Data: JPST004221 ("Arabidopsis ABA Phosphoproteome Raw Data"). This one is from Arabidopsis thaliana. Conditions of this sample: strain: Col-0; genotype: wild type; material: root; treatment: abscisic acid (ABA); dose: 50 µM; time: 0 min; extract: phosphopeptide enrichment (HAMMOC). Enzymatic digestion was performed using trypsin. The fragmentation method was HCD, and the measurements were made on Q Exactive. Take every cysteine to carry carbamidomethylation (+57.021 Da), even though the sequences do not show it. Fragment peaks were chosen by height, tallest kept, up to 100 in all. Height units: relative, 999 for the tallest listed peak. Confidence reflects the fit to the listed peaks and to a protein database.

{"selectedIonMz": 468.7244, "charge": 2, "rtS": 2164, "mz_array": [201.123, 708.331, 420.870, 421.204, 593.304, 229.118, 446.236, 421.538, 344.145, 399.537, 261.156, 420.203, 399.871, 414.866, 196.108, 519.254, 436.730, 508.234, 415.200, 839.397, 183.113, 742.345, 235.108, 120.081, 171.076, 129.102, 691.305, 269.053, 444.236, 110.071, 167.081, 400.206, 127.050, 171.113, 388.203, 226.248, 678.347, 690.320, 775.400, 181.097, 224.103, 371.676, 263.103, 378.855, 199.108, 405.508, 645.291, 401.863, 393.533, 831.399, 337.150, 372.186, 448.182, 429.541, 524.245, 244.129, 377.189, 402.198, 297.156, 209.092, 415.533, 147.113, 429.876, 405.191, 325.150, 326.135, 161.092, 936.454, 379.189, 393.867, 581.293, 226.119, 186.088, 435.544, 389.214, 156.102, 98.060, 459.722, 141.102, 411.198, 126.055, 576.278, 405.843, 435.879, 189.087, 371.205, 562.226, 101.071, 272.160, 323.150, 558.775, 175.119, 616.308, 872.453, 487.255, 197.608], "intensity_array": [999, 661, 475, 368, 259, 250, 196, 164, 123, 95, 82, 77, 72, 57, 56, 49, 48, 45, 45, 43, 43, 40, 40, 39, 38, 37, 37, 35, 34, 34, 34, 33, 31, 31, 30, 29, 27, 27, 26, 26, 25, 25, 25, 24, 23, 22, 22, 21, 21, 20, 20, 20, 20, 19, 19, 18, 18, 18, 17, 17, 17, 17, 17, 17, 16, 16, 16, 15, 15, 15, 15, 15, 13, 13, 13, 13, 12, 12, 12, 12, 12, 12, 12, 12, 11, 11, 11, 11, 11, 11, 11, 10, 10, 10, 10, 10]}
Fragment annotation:
y1: 147.11
y2: 261.16
y3: 389.21
y4: 446.24
y5: 593.30
y5 2+: 297.16
y6: 708.33
b2: 229.12
b3: 344.15
y1-H2O: 129.10
y2-NH3: 244.13
y3-H2O: 371.21
y3-NH3: 372.19
y5-NH3: 576.28
y6-H2O: 690.32
y6-NH3: 691.31
b3-H2O: 326.14
a2: 201.12
p-H2O 2+: 459.72
internal GQ: 186.09
internal DF-CO: 235.11
internal DF: 263.10
internal DFGQ: 448.18
immonium Q: 101.07
immonium F: 120.08
Leading candidate: DLDFGQNK
Probability correct: 99%
Modified residues: none | Precursor error: -0.7 ppm | Intensity explained: 52% | Precursor neutral mass: 935.434 Da | Order not fixed by the main ion series: D1-L2